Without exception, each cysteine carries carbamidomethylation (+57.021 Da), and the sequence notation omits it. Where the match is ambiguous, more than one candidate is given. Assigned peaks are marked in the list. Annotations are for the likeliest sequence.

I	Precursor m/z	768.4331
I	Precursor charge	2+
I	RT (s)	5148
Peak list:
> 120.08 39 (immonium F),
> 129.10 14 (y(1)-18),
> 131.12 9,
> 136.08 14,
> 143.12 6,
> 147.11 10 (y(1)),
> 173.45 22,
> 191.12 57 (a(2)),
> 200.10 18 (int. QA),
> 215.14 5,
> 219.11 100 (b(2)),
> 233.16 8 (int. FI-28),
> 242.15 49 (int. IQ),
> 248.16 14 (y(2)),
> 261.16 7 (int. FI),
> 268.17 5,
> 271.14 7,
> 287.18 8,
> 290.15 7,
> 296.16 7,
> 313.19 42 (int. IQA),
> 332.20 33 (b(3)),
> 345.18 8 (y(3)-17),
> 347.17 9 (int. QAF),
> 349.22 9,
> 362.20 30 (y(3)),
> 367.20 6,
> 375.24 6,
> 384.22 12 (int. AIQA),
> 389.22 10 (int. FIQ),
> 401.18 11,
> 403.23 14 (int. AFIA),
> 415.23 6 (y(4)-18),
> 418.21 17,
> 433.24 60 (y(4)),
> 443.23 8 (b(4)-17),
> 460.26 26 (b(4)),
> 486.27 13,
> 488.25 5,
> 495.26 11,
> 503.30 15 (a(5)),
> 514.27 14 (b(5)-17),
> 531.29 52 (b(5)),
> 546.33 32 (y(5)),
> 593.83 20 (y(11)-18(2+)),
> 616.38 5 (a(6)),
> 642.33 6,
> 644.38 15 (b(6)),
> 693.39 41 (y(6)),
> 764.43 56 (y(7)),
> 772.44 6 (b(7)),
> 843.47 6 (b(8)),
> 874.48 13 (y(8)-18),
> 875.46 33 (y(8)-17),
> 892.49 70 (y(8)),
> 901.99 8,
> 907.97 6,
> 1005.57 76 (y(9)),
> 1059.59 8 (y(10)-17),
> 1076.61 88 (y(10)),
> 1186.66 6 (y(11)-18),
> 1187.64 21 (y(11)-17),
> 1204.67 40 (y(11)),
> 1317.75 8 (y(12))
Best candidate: AFIQAIQAFIANTK (confidence 99%)
Intensity explained: 86%
Bonds covered: 12 of 13
Neutral mass: 1534.852 Da
Residues the ladder does not order: A1-F2

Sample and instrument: Species in the dataset: Sulfurospirillum multivorans and Sulfurospirillum cavolei NBRC 109482. The peptides come from proteins digested with trypsin. Precursors were fragmented using HCD; instrument: Orbitrap Fusion.